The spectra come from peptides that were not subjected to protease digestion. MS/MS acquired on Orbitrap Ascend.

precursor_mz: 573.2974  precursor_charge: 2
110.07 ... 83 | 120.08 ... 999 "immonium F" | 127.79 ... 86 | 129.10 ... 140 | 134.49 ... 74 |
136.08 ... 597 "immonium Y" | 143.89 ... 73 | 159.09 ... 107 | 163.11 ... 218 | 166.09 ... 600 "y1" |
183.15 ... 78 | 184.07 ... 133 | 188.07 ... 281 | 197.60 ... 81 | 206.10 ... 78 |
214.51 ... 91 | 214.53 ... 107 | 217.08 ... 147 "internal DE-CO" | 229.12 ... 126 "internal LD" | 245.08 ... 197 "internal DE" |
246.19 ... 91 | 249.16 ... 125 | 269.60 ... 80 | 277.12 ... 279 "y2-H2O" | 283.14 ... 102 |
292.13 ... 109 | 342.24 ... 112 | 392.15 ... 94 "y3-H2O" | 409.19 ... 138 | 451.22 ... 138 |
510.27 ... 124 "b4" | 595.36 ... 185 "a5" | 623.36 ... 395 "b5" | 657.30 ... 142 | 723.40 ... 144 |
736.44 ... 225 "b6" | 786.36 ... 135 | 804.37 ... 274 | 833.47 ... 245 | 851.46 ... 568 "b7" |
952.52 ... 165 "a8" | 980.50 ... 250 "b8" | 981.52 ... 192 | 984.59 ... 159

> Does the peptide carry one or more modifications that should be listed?
Modifications to report: none.

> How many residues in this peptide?
Number of residues: 9.

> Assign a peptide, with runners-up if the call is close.
KAYFILDEF (0.99)

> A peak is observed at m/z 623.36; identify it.
m/z 623.36 is b5: the first 5 residues (KAYFI), charge 1+.

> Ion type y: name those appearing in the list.
y1.

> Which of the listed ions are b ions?
b4, b5, b6, b7 and b8.

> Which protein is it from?
AP-1 complex subunit sigma-1A (AP1S1, P61966), residues 109 to 117 (shared; other genes: 2).